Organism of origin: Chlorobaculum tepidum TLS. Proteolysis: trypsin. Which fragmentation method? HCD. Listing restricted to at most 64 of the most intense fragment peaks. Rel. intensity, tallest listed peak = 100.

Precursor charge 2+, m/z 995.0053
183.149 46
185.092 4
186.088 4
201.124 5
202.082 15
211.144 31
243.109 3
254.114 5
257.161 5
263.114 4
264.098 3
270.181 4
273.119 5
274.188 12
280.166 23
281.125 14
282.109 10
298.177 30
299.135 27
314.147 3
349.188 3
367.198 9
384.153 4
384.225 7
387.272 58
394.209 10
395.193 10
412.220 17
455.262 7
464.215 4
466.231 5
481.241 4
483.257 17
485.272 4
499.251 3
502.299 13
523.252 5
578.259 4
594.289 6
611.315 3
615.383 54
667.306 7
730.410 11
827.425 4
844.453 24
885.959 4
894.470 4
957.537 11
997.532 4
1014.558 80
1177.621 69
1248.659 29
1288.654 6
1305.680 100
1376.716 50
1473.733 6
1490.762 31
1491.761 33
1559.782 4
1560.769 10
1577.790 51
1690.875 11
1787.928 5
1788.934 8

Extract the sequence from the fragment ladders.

Taking the precursor at m/z 995.0053 with its charge of 2+, we get a neutral mass of 1987.996 Da.

The y ions, taken from the C-terminus, build up from water plus a proton (19.018):
y2 274.188: +255.170 = a gap that could be R + V
y3 387.272: +113.084 = L/I
y4 502.299: +115.027 = D
y5 615.383: +113.084 = L/I
y6 730.410: +115.027 = D
y7 844.453: +114.043 = N
y8 957.537: +113.084 = L/I
y9 1014.558: +57.021 = G
y10 1177.621: +163.063 = Y
y11 1248.659: +71.038 = A
y12 1305.680: +57.021 = G
y13 1376.716: +71.036 = A
y14 1490.762: +114.046 = N
y15 1577.790: +87.028 = S
y16 1690.875: +113.085 = L/I
y17 1787.928: +97.053 = P
Spacing between the final y ion and MH+: 201.08 = a gap that could be N + S

For the b series, read from the N-terminus and start from a proton (1.007):
b2 202.082: +201.075 = a gap that could be N + S
b3 299.135: +97.053 = P
b4 412.220: +113.085 = L/I
b5 499.251: +87.031 = S

Putting the steps together: (201.075 Da)PLSNAGAYGLNDLDL(255.170 Da). This is not a full sequence. Any L could be I.

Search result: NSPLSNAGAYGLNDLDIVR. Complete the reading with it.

201.075 Da is NS, whose residues add up to 201.075.
255.170 Da is VR, whose residues add up to 255.170.
Total: 1987.996 Da calculated, 1987.996 Da from the precursor.

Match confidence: very high
Annotation:
mz,ion
183.15,int PL-28
185.09,int SP
186.09,int NA
201.12,int LS
202.08,b2
211.14,int PL
243.11,int NAG
257.16,y2-17
273.12,int SNA
274.19,y2
280.17,int SPL-18
281.13,b3-18
282.11,b3-17
298.18,int SPL
299.14,b3
314.15,int NAGA
384.23,a4
387.27,y3
394.21,b4-18
395.19,b4-17
412.22,b4
481.24,b5-18
483.26,int PLSNA
485.27,y4-17
499.25,b5
502.30,y4
615.38,y5
667.31,b7-17
730.41,y6
827.43,y7-17
844.45,y7
885.96,y17-17^2+
894.47,y17^2+
957.54,y8
997.53,y9-17
1014.56,y9
1177.62,y10
1248.66,y11
1288.65,y12-17
1305.68,y12
1376.72,y13
1473.73,y14-17
1490.76,y14
1491.76,y14 isotope
1559.78,y15-18
1560.77,y15-17
1577.79,y15
1690.88,y16
1787.93,y17
1788.93,y17 isotope